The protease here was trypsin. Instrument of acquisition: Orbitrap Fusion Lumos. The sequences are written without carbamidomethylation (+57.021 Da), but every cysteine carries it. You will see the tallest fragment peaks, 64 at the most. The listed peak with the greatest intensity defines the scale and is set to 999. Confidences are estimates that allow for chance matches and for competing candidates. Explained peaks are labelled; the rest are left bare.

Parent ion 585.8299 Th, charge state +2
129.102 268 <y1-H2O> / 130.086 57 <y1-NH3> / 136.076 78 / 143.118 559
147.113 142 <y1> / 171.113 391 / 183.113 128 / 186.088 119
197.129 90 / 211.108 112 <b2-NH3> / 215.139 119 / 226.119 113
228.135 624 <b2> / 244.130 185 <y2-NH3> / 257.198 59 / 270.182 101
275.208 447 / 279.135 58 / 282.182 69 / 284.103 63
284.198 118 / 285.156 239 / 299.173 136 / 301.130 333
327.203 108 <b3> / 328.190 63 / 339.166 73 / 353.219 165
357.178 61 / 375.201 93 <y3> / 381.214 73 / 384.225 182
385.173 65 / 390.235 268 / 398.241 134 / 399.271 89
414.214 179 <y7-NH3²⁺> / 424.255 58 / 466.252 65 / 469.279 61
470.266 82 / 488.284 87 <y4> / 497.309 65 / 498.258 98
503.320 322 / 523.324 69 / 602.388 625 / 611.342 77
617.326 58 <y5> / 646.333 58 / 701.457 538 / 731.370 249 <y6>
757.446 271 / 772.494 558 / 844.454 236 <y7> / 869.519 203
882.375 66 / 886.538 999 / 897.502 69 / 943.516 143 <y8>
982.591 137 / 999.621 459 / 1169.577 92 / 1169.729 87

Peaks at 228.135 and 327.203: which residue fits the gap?
The gap amounts to 99.068; the matching residue is valine (V) at residue mass 99.068.

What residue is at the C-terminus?
K = lysine.

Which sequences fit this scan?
{"LNVINELNNK": 0.99}
Probably co-isolated: GLLNAVVIDKK/2 at m/z 585.37, with 171.113 -> b2 | 275.208 -> y2 | 284.198 -> b3 | 390.235 -> y3 | 398.241 -> b4 | 469.279 -> b5 | 503.320 -> y4 | 602.388 -> y5 | 701.457 -> y6 | 772.494 -> y7 | 886.538 -> y8 | 999.621 -> y9